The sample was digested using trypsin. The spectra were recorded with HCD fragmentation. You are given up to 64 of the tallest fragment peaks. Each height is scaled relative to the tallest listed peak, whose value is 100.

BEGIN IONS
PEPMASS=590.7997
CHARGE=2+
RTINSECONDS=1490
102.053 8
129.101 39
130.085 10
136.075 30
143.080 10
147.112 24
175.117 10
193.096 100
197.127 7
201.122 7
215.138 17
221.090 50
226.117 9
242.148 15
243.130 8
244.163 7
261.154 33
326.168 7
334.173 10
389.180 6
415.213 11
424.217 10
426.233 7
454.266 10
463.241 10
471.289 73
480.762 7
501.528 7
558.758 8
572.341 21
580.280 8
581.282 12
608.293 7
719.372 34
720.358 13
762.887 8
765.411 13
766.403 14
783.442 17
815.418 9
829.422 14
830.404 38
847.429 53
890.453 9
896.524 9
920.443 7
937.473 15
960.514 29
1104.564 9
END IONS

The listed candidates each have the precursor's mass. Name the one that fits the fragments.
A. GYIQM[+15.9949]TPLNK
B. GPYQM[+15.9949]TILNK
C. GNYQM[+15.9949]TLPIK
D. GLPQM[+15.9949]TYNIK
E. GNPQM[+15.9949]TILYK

A, that is, GYIQM[+15.9949]TPLNK.

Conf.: 0.99
Explained peaks:
193.096  a2
471.289  y4
847.429  y7
221.090  b2
129.101  y1-H2O
830.404  y7-NH3
719.372  y6
261.154  y2
136.075  Imm-Y
960.514  y8
147.112  y1
572.341  y5
242.148  int(IQ)
829.422  y7-H2O
415.213  y7-H2O²⁺
334.173  b3
454.266  y4-NH3
130.085  y1-NH3
424.217  y7²⁺
480.762  y8²⁺
920.443  b8
426.233  int(TPLN)
389.180  int(IQM[+15.9949])